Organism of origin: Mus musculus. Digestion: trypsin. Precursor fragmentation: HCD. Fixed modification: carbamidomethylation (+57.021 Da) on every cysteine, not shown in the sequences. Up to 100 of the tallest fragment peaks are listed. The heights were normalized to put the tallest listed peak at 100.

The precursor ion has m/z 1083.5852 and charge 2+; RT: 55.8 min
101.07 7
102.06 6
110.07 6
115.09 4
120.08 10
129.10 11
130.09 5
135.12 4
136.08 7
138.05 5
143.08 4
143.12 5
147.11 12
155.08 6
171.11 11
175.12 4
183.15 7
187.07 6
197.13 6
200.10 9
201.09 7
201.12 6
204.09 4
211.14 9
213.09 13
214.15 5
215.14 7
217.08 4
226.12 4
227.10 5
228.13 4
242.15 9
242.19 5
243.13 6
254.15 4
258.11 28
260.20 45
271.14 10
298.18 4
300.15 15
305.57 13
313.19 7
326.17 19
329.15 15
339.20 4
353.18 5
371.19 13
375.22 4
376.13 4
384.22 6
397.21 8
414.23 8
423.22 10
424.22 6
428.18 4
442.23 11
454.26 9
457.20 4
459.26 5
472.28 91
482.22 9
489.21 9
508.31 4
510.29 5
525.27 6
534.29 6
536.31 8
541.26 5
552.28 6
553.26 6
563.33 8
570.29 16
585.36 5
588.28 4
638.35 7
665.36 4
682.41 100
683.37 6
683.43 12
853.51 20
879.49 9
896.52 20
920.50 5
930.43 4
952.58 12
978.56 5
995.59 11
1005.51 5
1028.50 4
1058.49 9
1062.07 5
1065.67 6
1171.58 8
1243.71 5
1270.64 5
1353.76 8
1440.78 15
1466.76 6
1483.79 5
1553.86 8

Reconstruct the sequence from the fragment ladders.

The precursor, m/z 1083.5852 with charge state 2+, has neutral mass 2165.156 Da.

y series, C-terminal residue first, counted from water plus a proton (19.018):
y1 147.11: +128.09 = K
y2 260.20: +113.09 = L/I
y3 375.22: +115.02 = D
y4 472.28: +97.06 = P
y5 585.36: +113.08 = L/I
y6 682.41: +97.05 = P
y8 896.52: +214.11 = a mass that would fit D + V
y9 995.59: +99.07 = V
y ion 1483.79: +488.20 = an open gap
Intact peptide (MH+) less the final y ion: 682.37 = an open gap

b series | from N-terminus | start H+ (1.007):
b2 171.11: +170.10 = a mass that would fit A + V, or G + L/I
b3 300.15: +129.04 = E
b4 371.19: +71.04 = A
b5 442.23: +71.04 = A
b6 570.29: +128.06 = Q
b7 683.37: +113.08 = L/I
b9 930.43: +247.06 = a mass that would fit C(+57.02) + S
b10 1058.49: +128.06 = Q
b11 1171.58: +113.09 = L/I
b12 1270.64: +99.06 = V

What the steps support is [170.10 Da]EAAQL[247.06 Da]QLV[214.11 Da]PLPDLK; they leave the rest open. Read L as L or I.

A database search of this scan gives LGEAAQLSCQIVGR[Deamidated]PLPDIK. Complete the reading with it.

Gap 170.10 -> LG (170.106)
Gap 247.06 -> SC[Carbamidomethyl] (247.063)
Gap 214.11 -> GR[Deamidated] (214.107)
Peptide mass: 2165.151 Da (calculated).

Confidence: 90%
Peak annotations: imm. Q 101.07; imm. E 102.06; internal AA-28 115.09; y1-18 129.10; y1-17 130.09; internal AA 143.08; a2 143.12; y1 147.11; b2 171.11; internal PL-28 183.15; internal GE 187.07; internal AQ 200.10; internal EA 201.09; internal LS 201.12; internal PL 211.14; internal PD 213.09; internal QL-28 214.15; internal QL 242.15; y2-18 242.19; internal GEA 258.11; y2 260.20; internal AAQ 271.14; b3 300.15; internal AQL 313.19; internal LPD 326.17; internal GEAA 329.15; b4-18 353.18; b4 371.19; y3 375.22; internal SCQ 376.13; internal AAQL 384.22; a5 414.23; internal PLPD 423.22; b5-18 424.22; b5 442.23; y4-18 454.26; y4 472.28; internal QLSC 489.21; internal PLPDI 536.31; b6-18 552.28; b6-17 553.26; b6 570.29; y5 585.36; b7-18 665.36; y6 682.41; b7 683.37; y8-17 879.49; y8 896.52; b9 930.43; y9-17 978.56; y9 995.59; b10 1058.49; b11 1171.58; b12 1270.64; y13 1483.79